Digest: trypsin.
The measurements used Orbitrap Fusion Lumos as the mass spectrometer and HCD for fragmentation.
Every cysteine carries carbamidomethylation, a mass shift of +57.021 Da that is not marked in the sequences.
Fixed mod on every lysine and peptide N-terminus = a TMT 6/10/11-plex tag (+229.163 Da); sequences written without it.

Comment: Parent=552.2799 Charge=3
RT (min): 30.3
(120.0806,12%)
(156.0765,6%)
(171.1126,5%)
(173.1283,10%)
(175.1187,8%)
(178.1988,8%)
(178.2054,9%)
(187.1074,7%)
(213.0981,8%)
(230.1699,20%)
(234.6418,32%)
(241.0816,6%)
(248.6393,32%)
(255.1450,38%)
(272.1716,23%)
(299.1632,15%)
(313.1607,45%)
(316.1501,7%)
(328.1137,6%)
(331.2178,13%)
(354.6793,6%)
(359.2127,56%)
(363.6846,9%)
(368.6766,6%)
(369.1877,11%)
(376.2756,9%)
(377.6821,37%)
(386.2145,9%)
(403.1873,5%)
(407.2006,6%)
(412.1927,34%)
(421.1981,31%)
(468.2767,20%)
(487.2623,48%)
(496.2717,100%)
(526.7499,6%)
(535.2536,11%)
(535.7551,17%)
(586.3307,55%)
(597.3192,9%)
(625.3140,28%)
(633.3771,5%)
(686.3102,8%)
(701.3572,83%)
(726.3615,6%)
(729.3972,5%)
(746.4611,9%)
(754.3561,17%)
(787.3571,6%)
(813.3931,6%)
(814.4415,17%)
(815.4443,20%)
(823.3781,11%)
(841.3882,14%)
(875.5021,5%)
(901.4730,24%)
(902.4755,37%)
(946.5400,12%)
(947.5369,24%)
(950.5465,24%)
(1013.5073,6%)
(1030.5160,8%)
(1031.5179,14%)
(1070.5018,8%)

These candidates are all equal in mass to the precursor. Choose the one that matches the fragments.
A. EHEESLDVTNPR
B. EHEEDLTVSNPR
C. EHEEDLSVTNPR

EHEESLDVTNPR, listed as A. b and y ions matched in the spectrum: 19 for A, 12 for B and 15 for C.

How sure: secure, 99%
Peak identities:
175.12,y1
230.17,whole tag
248.64,b2^2
255.15,y2-17
272.17,y2
313.16,b3^2
316.15,int. SLD
331.22,a1
359.21,b1
368.68,b4-18^2
369.19,y3-17
377.68,b4^2
386.21,y3
412.19,b5-18^2
421.20,b5^2
468.28,a2
487.26,y4
496.27,b2
535.25,b7^2
586.33,y5
597.32,a3
625.31,b3
701.36,y6
726.36,a4
754.36,b4
813.39,a5
814.44,y7
823.38,b5-18
841.39,b5
901.47,y8
1030.52,y9